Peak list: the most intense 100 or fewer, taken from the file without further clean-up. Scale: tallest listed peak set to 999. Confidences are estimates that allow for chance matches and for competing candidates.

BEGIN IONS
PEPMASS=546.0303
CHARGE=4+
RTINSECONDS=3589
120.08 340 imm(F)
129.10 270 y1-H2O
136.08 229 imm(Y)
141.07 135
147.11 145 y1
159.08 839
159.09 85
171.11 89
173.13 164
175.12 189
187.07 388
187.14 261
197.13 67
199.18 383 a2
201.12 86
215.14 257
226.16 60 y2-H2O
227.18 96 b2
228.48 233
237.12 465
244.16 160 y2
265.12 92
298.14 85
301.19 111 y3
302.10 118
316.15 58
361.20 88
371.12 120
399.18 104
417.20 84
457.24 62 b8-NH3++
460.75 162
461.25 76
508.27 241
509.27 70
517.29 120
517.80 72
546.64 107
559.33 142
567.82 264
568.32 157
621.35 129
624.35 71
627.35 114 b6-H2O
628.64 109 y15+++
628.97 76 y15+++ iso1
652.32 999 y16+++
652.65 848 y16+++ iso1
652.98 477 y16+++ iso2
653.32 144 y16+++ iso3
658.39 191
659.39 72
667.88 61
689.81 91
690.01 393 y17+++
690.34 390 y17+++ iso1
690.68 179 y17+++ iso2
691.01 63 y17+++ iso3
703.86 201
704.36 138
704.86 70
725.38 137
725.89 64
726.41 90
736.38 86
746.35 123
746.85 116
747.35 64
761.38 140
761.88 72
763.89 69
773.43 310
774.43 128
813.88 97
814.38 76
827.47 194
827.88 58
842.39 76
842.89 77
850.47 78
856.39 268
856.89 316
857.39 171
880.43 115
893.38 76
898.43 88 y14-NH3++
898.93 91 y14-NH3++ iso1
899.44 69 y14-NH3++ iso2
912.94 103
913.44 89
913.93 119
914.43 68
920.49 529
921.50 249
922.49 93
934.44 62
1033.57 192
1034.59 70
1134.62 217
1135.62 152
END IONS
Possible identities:
#1 LLAAFEEREREMELYGPK [0.90]
Backbone bonds with an ion: 6 of 17 | Protein match: Chromobox protein homolog 8 (CBX8, Q9HC52) | Organism: Homo sapiens
Probably co-isolated: DADSITLFDVQQKR/3 at m/z 545.95, with y1 175.12, b2 187.07, b3 302.10, y4 559.33, y6 773.43, y7 920.49, y8 1033.57

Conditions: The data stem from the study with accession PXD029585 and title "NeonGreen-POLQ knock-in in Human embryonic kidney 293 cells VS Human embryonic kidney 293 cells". Sample source (organism): Homo sapiens. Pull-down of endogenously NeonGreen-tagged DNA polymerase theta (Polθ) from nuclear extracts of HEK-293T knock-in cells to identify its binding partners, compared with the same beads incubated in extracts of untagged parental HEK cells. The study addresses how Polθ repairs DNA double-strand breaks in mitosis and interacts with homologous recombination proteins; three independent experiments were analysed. Sample conditions: strain: HEK-293T; material: nuclear extract; extract: mNeonGreen-Trap immunoprecipitation. Proteolytic enzyme: trypsin. Data were collected with HCD fragmentation on Orbitrap Exploris 480.